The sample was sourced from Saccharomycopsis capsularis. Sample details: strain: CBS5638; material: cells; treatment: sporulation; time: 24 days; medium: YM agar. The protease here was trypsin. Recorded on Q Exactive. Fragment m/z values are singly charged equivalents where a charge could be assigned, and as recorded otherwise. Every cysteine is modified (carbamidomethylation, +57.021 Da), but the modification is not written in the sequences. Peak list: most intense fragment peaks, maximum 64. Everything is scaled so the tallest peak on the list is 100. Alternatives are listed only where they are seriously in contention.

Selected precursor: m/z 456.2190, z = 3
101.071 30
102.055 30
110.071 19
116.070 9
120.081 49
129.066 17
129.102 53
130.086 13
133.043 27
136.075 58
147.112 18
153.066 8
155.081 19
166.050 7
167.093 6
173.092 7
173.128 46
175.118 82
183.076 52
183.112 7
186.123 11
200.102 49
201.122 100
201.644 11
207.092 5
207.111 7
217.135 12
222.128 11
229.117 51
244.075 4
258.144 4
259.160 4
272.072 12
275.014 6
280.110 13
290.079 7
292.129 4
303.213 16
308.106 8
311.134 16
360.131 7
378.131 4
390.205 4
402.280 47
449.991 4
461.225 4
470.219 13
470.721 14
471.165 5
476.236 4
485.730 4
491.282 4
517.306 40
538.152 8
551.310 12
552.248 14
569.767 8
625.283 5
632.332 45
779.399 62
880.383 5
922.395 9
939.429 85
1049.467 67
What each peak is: [(101.071, "immonium Q"), (102.055, "immonium E"), (120.081, "immonium F"), (133.043, "immonium C(cam)"), (175.118, "y1"), (200.102, "int. AQ"), (201.122, "a2"), (201.644, "y3^2"), (229.117, "b2"), (259.160, "y4^2"), (280.110, "int. CF-CO"), (303.213, "y2"), (308.106, "int. CF"), (360.131, "int. AQC"), (390.205, "y6^2"), (402.280, "y3"), (470.219, "y7^2"), (470.721, "y7^2+i"), (517.306, "y4"), (569.767, "y9^2"), (625.283, "y10-H2O^2"), (632.332, "y5"), (779.399, "y6"), (922.395, "y7-NH3"), (939.429, "y7")]
First choice: VEAQCFDDVKR
Match confidence: firm, 99%
Modifications: only the fixed ones
Formula: C57H91N17O20S
Theoretical neutral mass: 1365.6347 Da
Error: +0.3 ppm
Explained intensity: 59%
Bonds covered: 8 of 10
Neutral mass: 1365.635 Da
Residues the ladder does not order: V1-E2, A3-Q4